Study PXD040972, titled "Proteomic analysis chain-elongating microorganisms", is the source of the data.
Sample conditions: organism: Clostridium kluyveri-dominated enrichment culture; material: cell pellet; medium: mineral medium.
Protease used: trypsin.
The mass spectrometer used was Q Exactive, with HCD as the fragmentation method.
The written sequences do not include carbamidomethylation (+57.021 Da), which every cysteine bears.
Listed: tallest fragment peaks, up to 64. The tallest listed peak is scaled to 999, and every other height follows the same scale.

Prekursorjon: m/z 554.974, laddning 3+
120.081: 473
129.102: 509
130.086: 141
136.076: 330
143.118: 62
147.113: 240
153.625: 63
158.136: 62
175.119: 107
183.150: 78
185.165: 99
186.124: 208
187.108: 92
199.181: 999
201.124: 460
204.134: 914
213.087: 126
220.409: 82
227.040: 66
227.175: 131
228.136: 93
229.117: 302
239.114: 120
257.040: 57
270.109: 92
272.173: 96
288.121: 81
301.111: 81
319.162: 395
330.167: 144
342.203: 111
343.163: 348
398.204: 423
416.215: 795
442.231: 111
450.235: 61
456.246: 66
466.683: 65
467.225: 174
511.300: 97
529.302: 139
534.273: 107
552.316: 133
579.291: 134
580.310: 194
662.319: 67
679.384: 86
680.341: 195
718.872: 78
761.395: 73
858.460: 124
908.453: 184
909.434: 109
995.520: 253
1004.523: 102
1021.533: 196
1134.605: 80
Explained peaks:
147.11 y(1)
204.13 y(2)
319.16 y(3)
416.22 y(4)
529.30 y(5)
858.46 y(8)
995.52 y(9)
718.87 y(13)++
227.18 b(2)
342.20 b(3)
1134.61 b(10)
129.10 y(1)-H2O
130.09 y(1)-NH3
186.12 y(2)-H2O
187.11 y(2)-NH3
398.20 y(4)-H2O
199.18 a(2)
201.12 int TV
213.09 int PN[Deamidated]
228.14 int LN
229.12 int ID
239.11 int HT
270.11 int PN[Deamidated]G
330.17 int TVE
343.16 int DLN
442.23 int DLNV
456.25 int IDLN
467.23 int HTVE
Peptide call: IIDLNVHTVELPN[Deamidated]GK (very high, 99%)
Elemental formula: C74H123N19O24
Theoretical neutral mass: 1661.8988 Da
Cleavages seen: 9 of 14
Measured neutral mass: 1661.900 Da
Order taken from the database: L4-V6, T8-E10